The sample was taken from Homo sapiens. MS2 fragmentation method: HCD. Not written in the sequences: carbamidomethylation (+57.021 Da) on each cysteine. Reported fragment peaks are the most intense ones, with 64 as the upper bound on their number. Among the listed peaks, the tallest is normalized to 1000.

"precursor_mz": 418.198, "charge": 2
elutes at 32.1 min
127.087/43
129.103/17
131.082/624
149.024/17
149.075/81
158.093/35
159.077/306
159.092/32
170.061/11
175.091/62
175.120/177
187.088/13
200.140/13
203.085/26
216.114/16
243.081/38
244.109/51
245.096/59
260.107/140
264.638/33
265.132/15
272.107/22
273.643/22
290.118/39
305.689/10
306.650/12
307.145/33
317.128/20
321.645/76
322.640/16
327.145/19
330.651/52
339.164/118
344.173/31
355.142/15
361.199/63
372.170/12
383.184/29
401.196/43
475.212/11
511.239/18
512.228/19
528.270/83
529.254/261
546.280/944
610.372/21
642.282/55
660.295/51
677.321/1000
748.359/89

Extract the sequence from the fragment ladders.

The precursor ion at m/z 418.198 carries charge 2+, so its neutral mass is 834.381 Da.

y ions, from the C-terminus, starting at water plus a proton (19.018):
y1 175.120: +156.102 = R
y2 361.199: +186.079 = W
y4 546.280: +185.081 = tentatively A + N, or G + Q, order unknown
y5 677.321: +131.041 = M
y6 748.359: +71.038 = A
Final y -> MH+: 87.03 = S

The b-ion series, read from the N-terminus, with a start of 1.007 (one proton):
b2 159.077: +158.070 = tentatively A + S, or G + T, order unknown
b3 290.118: +131.041 = M

Reading, N- to C-terminus: SAM{185.081}WR (unresolved stretches are given as masses).

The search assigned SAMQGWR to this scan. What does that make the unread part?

- QG: calculated 185.080, observed 185.081
Calculated mass 834.381 Da; observed 834.381 Da.

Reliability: 98%
Peak assignments:
a2 131.082
y1-NH3 158.093
b2 159.077
immonium W 159.092
int(AM-CO) 175.091
y1 175.120
int(AM) 203.085
int(GW-CO) 216.114
int(GW) 244.109
int(MQ) 260.107
y4-NH3++ 265.132
b3-H2O 272.107
y4++ 273.643
b3 290.118
int(MQG) 317.128
y5-NH3++ 330.651
y5++ 339.164
y2-NH3 344.173
y2 361.199
int(QGW) 372.170
y3-NH3 401.196
y4-H2O 528.270
y4-NH3 529.254
y4 546.280
y5-NH3 660.295
y5 677.321
y6 748.359